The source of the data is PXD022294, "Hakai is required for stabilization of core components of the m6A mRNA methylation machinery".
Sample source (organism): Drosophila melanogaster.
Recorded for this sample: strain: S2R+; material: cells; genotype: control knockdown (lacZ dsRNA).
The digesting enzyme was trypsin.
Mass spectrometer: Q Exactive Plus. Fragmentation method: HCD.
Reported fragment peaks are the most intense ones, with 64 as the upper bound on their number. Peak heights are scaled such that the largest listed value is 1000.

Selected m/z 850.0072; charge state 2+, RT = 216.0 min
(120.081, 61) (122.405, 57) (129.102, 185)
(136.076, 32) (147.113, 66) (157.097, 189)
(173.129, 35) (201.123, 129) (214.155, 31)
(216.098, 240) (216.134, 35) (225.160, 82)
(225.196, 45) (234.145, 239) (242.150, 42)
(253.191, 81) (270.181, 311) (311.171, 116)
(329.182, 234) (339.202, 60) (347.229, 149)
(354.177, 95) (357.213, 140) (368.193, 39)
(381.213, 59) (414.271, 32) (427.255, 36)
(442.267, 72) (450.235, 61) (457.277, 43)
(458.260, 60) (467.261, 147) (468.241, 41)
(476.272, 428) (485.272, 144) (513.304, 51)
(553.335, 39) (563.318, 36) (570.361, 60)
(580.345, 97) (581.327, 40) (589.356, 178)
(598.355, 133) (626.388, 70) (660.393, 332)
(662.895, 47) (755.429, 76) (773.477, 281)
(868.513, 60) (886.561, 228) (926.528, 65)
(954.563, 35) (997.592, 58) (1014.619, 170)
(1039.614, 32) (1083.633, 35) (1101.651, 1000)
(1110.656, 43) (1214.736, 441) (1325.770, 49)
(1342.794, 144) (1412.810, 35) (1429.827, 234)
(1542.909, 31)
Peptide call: GVLSQISQLLAIEISK
Chance of being right: 0.99
Close rivals: none
Modified residues: none; Formula: C76H135N19O24; Calculated mass: 1697.9927 Da; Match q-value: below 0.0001; Source protein: Protein purity of essence (poe, Q9VLT5); Taxon: Drosophila melanogaster; Observed mass: 1698.000 Da; Order not shown by the fragments: G1-V2
Fragment annotation:
129.102	a2
147.113	y1
157.097	b2
173.129	internal-LS-CO
201.123	internal-LS
214.155	internal-QI-CO
216.098	internal-SQ
216.134	y2-H2O
234.145	y2
242.150	internal-QI
270.181	b3
311.171	internal-LSQ-H2O
329.182	internal-LSQ
339.202	b4-H2O
347.229	y3
357.213	b4
427.255	internal-LAIE
442.267	internal-LSQI
457.277	a5
458.260	y4-H2O
467.261	b5-H2O
468.241	b5-NH3
476.272	y4
485.272	b5
570.361	a6
580.345	b6-H2O
581.327	b6-NH3
589.356	y5
598.355	b6
660.393	y6
662.895	y12-H2O^2
773.477	y7
886.561	y8
926.528	b9
997.592	y9-NH3
1014.619	y9
1039.614	b10
1083.633	y10-H2O
1101.651	y10
1110.656	b11
1214.736	y11
1325.770	y12-NH3
1342.794	y12
1412.810	y13-NH3
1429.827	y13
1542.909	y14